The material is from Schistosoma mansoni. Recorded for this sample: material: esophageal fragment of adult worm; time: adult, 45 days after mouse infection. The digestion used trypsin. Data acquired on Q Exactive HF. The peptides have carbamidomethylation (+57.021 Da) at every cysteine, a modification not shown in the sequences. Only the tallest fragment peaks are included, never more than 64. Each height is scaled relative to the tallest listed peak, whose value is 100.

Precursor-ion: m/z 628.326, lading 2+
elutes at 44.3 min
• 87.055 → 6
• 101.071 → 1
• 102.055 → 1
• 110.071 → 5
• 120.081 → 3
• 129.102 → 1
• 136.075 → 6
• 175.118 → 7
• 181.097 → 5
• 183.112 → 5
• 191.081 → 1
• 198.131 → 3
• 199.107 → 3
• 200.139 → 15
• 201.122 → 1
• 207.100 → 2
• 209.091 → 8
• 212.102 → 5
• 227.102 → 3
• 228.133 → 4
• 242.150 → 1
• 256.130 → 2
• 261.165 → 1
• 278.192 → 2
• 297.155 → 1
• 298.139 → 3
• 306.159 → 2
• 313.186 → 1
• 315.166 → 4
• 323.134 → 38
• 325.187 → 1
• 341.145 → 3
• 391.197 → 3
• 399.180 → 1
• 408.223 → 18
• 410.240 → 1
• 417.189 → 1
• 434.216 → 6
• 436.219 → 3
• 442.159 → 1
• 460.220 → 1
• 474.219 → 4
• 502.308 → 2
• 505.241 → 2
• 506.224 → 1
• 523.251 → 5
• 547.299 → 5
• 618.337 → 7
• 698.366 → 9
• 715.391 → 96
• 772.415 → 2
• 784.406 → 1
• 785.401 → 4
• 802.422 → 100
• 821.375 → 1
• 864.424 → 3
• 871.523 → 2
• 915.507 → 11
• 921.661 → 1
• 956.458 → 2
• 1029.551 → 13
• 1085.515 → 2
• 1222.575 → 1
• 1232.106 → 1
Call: EPNISPAIQMR (confident)
Elemental formula: C53H90N16O17S
Monoisotopic mass: 1254.6391 Da
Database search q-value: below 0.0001
Measured neutral mass: 1254.637 Da
Annotation:
• 87.055 → 6 = imm N
• 101.071 → 1 = imm Q
• 102.055 → 1 = a1
• 110.071 → 5 = ?
• 120.081 → 3 = ?
• 129.102 → 1 = ?
• 136.075 → 6 = ?
• 175.118 → 7 = y1
• 181.097 → 5 = ?
• 183.112 → 5 = IS-18 internal
• 191.081 → 1 = ?
• 198.131 → 3 = ?
• 199.107 → 3 = a2
• 200.139 → 15 = NI-28 internal
• 201.122 → 1 = IS internal
• 207.100 → 2 = ?
• 209.091 → 8 = b2-18
• 212.102 → 5 = PN internal
• 227.102 → 3 = b2
• 228.133 → 4 = NI internal
• 242.150 → 1 = IQ internal
• 256.130 → 2 = SPA internal
• 261.165 → 1 = ?
• 278.192 → 2 = ?
• 297.155 → 1 = NIS-18 internal
• 298.139 → 3 = ?
• 306.159 → 2 = y2
• 313.186 → 1 = AIQ internal
• 315.166 → 4 = NIS internal
• 323.134 → 38 = b3-18
• 325.187 → 1 = PNI internal
• 341.145 → 3 = b3
• 391.197 → 3 = ?
• 399.180 → 1 = ?
• 408.223 → 18 = ?
• 410.240 → 1 = PAIQ internal
• 417.189 → 1 = y3-17
• 434.216 → 6 = y3
• 436.219 → 3 = b4-18
• 442.159 → 1 = ?
• 460.220 → 1 = ?
• 474.219 → 4 = ?
• 502.308 → 2 = ?
• 505.241 → 2 = ?
• 506.224 → 1 = ?
• 523.251 → 5 = b5-18
• 547.299 → 5 = y4
• 618.337 → 7 = y5
• 698.366 → 9 = y6-17
• 715.391 → 96 = y6
• 772.415 → 2 = ?
• 784.406 → 1 = y7-18
• 785.401 → 4 = y7-17
• 802.422 → 100 = y7
• 821.375 → 1 = ?
• 864.424 → 3 = ?
• 871.523 → 2 = ?
• 915.507 → 11 = y8
• 921.661 → 1 = ?
• 956.458 → 2 = ?
• 1029.551 → 13 = y9
• 1085.515 → 2 = ?
• 1222.575 → 1 = ?
• 1232.106 → 1 = ?